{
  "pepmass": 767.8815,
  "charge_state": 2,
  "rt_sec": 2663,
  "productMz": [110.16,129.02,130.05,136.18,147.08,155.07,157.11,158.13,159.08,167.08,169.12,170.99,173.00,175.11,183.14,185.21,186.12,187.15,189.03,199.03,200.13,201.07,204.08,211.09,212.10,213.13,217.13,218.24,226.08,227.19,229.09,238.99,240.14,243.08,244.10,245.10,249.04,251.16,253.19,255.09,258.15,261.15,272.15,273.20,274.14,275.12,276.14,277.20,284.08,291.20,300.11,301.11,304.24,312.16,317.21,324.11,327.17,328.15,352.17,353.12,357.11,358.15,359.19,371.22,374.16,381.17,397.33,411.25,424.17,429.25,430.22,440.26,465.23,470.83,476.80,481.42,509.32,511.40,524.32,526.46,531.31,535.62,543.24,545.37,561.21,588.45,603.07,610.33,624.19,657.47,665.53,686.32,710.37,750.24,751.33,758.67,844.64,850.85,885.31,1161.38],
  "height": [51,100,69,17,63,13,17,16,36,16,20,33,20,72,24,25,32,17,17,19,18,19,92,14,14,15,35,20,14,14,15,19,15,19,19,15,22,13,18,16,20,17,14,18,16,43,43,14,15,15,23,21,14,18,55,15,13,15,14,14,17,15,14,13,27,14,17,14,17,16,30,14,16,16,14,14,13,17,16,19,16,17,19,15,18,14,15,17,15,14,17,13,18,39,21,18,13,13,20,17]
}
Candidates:
#1 TDGQM(ox)TNNNLLLGK	0.99
Elemental formula: C62H107N19O24S
Monoisotopic mass: 1533.7457 Da
Precursor mass error: +1.8 ppm
Intensity explained: 24%
Observed mass: 1533.748 Da
Stretches of unproven order: T1-D2, G3-N8
Fragment annotation: 147.08 y1 +K | 204.08 y2 +G | 317.21 y3 +L | 430.22 y4 +L | 543.24 y5 +L | 657.47 y6 +N | 217.13 b2 +TD | 129.02 y1-H2O | 186.12 y2-H2O | 300.11 y3-NH3 | 199.03 b2-H2O | 189.03 a2 | 374.16 a4

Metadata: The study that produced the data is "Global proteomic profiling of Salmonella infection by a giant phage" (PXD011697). The sample originates from Salmonella phage SPN3US. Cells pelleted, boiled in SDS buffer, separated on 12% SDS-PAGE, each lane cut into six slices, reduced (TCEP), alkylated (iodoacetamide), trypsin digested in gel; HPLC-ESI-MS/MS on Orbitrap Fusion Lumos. Sample details: material: cells; medium: M9CA medium with glucose. The peptides result from digestion with trypsin. The instrument was Orbitrap Fusion Lumos. Fragments were measured at unit resolution, so match them within 0.5 m/z.